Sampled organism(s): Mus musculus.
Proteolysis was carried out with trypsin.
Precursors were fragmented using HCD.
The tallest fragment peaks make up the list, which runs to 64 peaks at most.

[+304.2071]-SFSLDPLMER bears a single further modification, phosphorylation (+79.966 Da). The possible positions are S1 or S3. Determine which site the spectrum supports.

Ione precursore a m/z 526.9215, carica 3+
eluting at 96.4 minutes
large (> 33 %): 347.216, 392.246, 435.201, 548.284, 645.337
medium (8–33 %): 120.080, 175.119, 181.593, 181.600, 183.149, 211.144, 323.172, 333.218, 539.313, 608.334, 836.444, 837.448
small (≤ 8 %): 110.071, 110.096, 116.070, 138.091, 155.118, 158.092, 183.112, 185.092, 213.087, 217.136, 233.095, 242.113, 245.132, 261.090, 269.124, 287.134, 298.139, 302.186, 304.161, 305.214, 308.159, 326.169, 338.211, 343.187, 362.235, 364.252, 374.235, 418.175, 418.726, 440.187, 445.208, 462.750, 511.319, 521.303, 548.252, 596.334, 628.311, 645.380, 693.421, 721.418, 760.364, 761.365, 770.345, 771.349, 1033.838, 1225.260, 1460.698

S3 fits b1 at 392.246 and b2 at 539.313; the alternative, S1, fails to. The modification sits at S3, so the peptide is [+304.2071]-SFS[+79.9663]LDPLMER.

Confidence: near certain
Labelled peaks:
175.12  y1
304.16  y2
435.20  y3
548.28  y4
645.34  y5
323.17  y5++
760.36  y6
392.25  b1
539.31  b2
158.09  y1-NH3
287.13  y2-NH3
418.18  y3-NH3
628.31  y5-NH3
521.30  b2-H2O
608.33  b3-H3PO4
721.42  b4-H3PO4
836.44  b5-H3PO4
364.25  a1
511.32  a2
183.15  int(PL-CO)
185.09  int(DP-CO)
211.14  int(PL)
213.09  int(DP)
217.14  int(LM-CO)
233.10  int(ME-CO)
245.13  int(LM)
261.09  int(ME)
326.17  int(LDP)
120.08  immonium F
305.21  intact tag
837.45  b5-H3PO4 iso1